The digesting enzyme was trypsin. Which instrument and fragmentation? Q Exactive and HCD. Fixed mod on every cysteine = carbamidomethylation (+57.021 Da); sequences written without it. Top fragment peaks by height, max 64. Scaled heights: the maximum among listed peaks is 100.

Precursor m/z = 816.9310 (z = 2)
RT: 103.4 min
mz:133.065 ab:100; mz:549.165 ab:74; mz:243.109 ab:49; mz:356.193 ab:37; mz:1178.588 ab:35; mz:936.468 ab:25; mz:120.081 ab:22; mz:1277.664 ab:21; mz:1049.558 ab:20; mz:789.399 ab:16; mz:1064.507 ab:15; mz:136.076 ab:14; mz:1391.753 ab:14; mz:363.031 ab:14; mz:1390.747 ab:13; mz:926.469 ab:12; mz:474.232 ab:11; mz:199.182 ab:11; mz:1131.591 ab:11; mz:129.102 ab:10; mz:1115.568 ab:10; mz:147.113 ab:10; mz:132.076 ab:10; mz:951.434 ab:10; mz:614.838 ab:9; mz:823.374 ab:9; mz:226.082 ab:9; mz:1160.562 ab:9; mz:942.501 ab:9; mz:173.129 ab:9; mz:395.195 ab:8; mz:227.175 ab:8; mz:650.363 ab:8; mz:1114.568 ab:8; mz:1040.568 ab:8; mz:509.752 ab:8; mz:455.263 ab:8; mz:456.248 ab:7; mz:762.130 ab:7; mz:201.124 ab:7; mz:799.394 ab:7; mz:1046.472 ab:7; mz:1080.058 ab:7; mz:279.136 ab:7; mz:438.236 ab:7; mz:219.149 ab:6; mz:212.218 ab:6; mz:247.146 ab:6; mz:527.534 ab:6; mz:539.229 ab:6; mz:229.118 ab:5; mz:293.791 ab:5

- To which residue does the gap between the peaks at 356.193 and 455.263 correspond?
  The peaks are 99.070 apart, matching valine (V) with residue mass 99.068.

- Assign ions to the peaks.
  y1 = 147.113; y7 = 789.399; y8 = 936.468; y9 = 1049.558; y10 = 1178.588; y11 = 1277.664; y12 = 1390.747; b2 = 243.109; b3 = 356.193; b4 = 455.263; y1-H2O = 129.102; b2-NH3 = 226.082; b4-NH3 = 438.236; F immonium = 120.081; y12 isotope = 1391.753

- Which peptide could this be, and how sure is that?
  NQLVEIFGEEDVLK, probability 99%

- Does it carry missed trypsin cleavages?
  No.

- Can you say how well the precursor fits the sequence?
  With a calculated m/z of 816.9276, the error comes to +4.2 ppm.

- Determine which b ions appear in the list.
  b2, b3 and b4.